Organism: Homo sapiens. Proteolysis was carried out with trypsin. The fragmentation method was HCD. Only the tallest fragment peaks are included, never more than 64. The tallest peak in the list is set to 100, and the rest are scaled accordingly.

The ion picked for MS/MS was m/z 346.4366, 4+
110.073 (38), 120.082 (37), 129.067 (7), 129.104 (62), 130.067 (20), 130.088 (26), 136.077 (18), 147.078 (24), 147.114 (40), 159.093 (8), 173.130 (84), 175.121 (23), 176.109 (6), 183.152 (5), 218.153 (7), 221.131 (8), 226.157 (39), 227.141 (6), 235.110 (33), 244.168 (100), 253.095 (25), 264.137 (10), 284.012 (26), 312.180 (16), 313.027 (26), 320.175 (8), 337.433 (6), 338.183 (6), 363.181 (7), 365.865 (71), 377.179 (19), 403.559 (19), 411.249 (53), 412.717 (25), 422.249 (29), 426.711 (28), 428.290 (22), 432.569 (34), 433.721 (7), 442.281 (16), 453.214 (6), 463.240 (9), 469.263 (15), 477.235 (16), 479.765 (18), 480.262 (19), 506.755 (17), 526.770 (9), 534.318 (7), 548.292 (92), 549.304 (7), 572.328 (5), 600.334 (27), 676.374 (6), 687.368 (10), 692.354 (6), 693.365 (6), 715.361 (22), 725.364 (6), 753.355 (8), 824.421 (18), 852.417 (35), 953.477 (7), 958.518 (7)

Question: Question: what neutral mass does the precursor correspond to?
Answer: First m/z − 1.00728, then × 4: 1381.717 Da.

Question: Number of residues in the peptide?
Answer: Its length is 12 residues.

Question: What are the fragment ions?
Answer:
| m/z | ion |
|---|---|
| 147.114 | y1+ |
| 244.168 | y2+ |
| 422.249 | y7++ |
| 958.518 | y8+ |
| 479.765 | y8++ |
| 320.175 | y8+++ |
| 548.292 | y9++ |
| 365.865 | y9+++ |
| 403.559 | y10+++ |
| 432.569 | y11+++ |
| 129.104 | y1-H2O+ |
| 130.088 | y1-NH3+ |
| 226.157 | y2-H2O+ |
| 227.141 | y2-NH3+ |
| 147.078 | a2+ |
| 338.183 | SIH internal |
| 453.214 | SIHD internal |
| 110.073 | immonium H |
| 159.093 | immonium W |

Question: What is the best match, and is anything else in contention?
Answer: SSIHDARSWVPK 0.99

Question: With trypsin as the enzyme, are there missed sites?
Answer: The peptide has 1, after R7.

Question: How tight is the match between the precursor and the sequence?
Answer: By calculation the m/z is 346.4348, which means an error of +5.1 ppm.